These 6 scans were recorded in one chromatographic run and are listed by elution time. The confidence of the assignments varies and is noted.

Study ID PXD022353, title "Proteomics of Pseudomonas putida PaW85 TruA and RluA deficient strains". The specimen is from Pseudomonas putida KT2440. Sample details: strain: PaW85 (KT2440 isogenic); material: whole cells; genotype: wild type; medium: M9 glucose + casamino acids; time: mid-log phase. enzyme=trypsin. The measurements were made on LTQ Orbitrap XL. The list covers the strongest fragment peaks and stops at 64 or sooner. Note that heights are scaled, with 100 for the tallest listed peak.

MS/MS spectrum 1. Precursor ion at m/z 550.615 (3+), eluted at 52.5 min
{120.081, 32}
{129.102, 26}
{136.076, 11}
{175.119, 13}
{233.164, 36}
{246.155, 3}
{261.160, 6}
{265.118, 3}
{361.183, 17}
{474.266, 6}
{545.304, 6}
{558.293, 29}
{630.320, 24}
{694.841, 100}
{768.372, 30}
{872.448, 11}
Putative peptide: LFGSEPTKEEREAR at M+1 (0.90)
Molecular formula: C70H113N21O25; Theoretical neutral mass: 1647.8216 Da; Organism: Pseudomonas putida
Identified fragments:
175.119  y1+
246.155  y2+
558.293  y9++
694.841  y12++
768.372  y13++
261.160  b2+
233.164  a2+
120.081  Imm-F

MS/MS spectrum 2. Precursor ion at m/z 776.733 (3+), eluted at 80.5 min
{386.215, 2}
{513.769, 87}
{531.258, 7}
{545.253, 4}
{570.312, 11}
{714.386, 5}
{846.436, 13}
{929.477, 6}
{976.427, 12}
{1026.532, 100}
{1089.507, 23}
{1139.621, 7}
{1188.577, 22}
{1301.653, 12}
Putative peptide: SEEESKTAGGIVLPGSAAEKPNR at M+1 (0.90)
Molecular formula: C97H163N29O37; Theoretical neutral mass: 2326.1765 Da; Organism: Pseudomonas putida
Identified fragments:
386.215  y3+
714.386  y6+
929.477  y9+
1026.532  y10+
513.769  y10++
1139.621  y11+
570.312  y11++
976.427  b10+
1089.507  b11+
545.253  b11++
1188.577  b12+
1301.653  b13+

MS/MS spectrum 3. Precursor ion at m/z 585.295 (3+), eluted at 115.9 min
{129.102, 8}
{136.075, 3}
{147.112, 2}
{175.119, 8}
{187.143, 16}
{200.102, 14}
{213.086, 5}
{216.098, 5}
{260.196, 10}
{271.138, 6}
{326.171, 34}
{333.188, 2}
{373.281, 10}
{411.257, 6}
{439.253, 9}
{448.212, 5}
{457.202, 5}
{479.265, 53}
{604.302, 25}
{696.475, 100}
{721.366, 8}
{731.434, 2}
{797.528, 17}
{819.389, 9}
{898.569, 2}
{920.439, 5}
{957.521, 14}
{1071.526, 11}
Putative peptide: AQAVSTYLTSQGVDGTR (0.85); AQAVSTYLTSQGVDASR (0.05)
More than one sequence is compatible with the scan.
Molecular formula: C73H120N22O28; Theoretical neutral mass: 1752.8642 Da
Identified fragments (first sequence):
175.119  y1+
333.188  y3+
448.212  y4+
604.302  y6+
819.389  y8+
920.439  y9+
200.102  b2+
271.138  b3+
216.098  y4-NH3++
136.075  Imm-Y

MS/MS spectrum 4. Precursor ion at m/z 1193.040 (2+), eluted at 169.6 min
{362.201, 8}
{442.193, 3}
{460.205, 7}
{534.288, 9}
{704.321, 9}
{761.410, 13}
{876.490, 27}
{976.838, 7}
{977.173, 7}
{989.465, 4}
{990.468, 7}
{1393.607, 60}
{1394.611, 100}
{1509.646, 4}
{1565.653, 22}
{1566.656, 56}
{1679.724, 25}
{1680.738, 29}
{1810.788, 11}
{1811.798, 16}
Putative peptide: IGDSSLMLGDPC(cam)DMEGGLTASQK at M+3 (0.90)
Molecular formula: C96H160N26O38S3; Theoretical neutral mass: 2381.0549 Da; Organism: Pseudomonas putida
Identified fragments:
362.201  y3+
534.288  y5+
761.410  y8+
1393.607  y13+
1565.653  y15+
460.205  b5+
704.321  b7+
989.465  b10+
442.193  b5-H2O+
990.468  b10+ iso1
1394.611  y13+ iso1
1566.656  y15+ iso1

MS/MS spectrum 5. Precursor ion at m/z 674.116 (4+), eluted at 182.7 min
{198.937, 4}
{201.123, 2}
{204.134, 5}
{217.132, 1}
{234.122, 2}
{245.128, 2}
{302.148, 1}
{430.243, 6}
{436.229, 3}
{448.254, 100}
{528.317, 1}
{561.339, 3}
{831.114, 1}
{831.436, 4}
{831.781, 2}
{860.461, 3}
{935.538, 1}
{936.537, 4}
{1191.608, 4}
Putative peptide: TVTLALEHGVTIGAHPAYPDLVGFGR at M+2 (0.55)
Identified fragments:
436.229  y4+
860.461  y8+
1191.608  y11+
831.114  y24+++
201.123  b2+

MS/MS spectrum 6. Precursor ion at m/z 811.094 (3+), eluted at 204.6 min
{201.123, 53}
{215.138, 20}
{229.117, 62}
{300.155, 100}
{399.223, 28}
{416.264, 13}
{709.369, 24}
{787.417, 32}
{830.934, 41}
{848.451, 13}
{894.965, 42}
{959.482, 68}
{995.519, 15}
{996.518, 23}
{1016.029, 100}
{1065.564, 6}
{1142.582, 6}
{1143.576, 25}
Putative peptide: DIAVLEQSGVPYELLDRDGIAR at M+2 (0.90)
Molecular formula: C106H173N29O36; Theoretical neutral mass: 2428.2598 Da; Organism: Pseudomonas putida
Identified fragments:
416.264  y4+
709.369  y12++
787.417  y14++
830.934  y15++
894.965  y16++
959.482  y17++
1016.029  y18++
1065.564  y19++
229.117  b2+
300.155  b3+
399.223  b4+
201.123  a2+